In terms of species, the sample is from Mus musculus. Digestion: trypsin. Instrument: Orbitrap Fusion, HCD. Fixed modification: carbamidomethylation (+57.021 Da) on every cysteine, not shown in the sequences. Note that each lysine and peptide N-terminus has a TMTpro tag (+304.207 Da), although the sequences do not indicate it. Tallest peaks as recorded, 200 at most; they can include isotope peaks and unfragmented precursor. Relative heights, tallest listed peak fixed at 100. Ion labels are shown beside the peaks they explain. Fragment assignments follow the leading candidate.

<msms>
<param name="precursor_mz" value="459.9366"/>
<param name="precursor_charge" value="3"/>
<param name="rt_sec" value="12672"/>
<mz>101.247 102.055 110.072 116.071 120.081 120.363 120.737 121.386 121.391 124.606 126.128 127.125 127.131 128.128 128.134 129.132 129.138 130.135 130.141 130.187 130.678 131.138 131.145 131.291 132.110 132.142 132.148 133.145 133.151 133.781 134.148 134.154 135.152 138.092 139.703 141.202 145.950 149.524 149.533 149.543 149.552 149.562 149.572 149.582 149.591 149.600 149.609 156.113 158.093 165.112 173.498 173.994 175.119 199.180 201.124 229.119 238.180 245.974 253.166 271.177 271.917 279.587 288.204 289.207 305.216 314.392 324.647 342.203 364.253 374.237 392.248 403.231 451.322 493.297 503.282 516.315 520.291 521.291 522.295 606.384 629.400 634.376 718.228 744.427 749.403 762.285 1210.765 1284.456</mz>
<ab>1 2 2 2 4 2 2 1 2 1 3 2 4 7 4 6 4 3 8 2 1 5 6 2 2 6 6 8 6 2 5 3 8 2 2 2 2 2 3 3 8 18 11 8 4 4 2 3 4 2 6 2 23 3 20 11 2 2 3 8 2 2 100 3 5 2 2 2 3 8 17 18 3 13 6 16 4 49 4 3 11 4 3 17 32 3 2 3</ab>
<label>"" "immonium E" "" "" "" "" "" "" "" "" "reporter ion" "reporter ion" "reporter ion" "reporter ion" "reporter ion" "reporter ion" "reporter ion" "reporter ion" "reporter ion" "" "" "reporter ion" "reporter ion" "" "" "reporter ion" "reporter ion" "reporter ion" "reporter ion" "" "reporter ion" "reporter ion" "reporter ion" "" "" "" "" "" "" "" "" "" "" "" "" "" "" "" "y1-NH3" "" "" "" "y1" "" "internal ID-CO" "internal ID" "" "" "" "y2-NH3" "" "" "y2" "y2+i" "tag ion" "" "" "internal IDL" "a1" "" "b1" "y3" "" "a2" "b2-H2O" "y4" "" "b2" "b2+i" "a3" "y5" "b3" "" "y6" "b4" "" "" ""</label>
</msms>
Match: SEIDLLDIR (fair, 65%) / SELDLLDIR (speculative, 35%)
Leucine and isoleucine cannot be told apart here.
Measured neutral mass: 1376.788 Da